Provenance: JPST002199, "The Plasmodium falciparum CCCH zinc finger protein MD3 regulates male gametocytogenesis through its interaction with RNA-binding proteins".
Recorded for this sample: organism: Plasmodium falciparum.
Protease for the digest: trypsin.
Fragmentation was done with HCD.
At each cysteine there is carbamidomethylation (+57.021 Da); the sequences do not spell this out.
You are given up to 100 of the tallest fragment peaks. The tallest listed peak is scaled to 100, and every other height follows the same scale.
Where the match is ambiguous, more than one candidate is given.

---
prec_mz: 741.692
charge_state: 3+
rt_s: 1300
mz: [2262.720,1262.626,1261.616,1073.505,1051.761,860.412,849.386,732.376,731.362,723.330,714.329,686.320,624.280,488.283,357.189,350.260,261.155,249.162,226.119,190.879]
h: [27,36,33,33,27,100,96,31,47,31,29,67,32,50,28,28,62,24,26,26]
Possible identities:
1. NKNNSQYISTNVENENLNK | 99%
Modifications: none
Molecular formula: C91H147N29O36
Calculated monoisotopic mass: 2222.0564 Da
Intensity explained: 69%
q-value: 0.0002
Precursor neutral mass: 2222.054 Da
Assigned peaks:
226.119  b_2-NH3+
261.155  y_2+
357.189  b_3+
488.283  y_4+
624.280  b_11-NH3++
686.320  b_6+
731.362  y_6+
849.386  b_7+
860.412  y_7+
1261.616  y_11+
1262.626  y_11+ isotope